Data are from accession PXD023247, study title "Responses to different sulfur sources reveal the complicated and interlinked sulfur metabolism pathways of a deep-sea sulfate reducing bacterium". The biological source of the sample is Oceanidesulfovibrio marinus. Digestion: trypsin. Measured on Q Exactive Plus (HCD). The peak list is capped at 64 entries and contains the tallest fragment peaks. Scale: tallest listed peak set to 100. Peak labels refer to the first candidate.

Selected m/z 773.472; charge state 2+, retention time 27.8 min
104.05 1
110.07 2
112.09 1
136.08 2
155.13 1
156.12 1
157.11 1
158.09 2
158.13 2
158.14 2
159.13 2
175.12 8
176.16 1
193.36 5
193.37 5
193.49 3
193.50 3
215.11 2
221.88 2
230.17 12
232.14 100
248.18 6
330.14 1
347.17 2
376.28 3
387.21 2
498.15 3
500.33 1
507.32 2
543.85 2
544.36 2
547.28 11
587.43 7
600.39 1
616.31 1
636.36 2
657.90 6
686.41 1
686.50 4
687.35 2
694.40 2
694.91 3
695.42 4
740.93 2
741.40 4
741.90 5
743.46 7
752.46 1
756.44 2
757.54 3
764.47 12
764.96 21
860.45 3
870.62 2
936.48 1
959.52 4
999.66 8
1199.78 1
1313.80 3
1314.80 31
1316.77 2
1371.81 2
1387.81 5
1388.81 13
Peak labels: 175.12 (y1), 232.14 (y2), 347.17 (y3), 547.28 (y5), 860.45 (y8), 959.52 (y9), 587.43 (b1), 686.50 (b2), 757.54 (b3), 870.62 (b4), 999.66 (b5), 500.33 (b5(2+)), 543.85 (b6(2+)), 1199.78 (b7), 600.39 (b7(2+)), 1314.80 (b8), 657.90 (b8(2+)), 686.41 (b9(2+)), 157.11 (y1-H2O), 158.09 (y1-NH3), 215.11 (y2-NH3), 330.14 (y3-NH3), 764.47 (parent-H2O(2+)), 764.96 (parent-NH3(2+)), 112.09 (immonium R-NH3), 230.17 (tag ion)
Matches:
#1 (tmt)-K(tmt)VALESLDGR (0.99)
Mods: a TMT 6/10/11-plex tag on the N-terminus and a TMT 6/10/11-plex tag on K1; Formula: C62[13C]8H122N16[15N]2O20; Theoretical neutral mass: 1544.9292 Da; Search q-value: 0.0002; Protein: HEAT repeat domain-containing protein (DQK91_12870, A0A6P1ZFV3); Measured neutral mass: 1544.929 Da